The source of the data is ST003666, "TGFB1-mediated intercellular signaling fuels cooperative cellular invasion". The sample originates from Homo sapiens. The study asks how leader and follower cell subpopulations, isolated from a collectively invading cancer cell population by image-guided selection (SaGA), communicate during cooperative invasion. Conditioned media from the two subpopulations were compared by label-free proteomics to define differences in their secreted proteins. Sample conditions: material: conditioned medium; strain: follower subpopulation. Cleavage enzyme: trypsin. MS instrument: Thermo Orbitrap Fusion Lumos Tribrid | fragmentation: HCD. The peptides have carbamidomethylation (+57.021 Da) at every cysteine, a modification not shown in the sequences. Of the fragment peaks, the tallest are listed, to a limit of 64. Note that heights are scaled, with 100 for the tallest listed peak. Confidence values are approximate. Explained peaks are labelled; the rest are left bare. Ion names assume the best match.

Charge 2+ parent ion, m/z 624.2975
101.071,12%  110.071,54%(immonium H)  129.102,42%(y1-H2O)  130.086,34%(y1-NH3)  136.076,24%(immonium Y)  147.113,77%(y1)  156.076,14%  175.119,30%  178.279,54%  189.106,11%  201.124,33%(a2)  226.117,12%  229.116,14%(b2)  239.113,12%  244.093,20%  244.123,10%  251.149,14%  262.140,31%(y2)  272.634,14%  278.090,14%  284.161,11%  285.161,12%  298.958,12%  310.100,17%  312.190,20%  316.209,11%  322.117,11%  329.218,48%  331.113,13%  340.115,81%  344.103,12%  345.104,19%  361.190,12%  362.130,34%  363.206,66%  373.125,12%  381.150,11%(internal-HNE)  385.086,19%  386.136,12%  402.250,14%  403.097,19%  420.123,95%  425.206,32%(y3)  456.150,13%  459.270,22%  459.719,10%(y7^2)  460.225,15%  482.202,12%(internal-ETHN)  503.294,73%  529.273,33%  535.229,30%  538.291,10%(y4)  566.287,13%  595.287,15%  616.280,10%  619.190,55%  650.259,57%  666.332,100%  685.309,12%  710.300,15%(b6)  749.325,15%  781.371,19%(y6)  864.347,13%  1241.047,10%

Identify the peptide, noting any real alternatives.
  VETHNEIYDK [almost certain]

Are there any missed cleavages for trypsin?
None.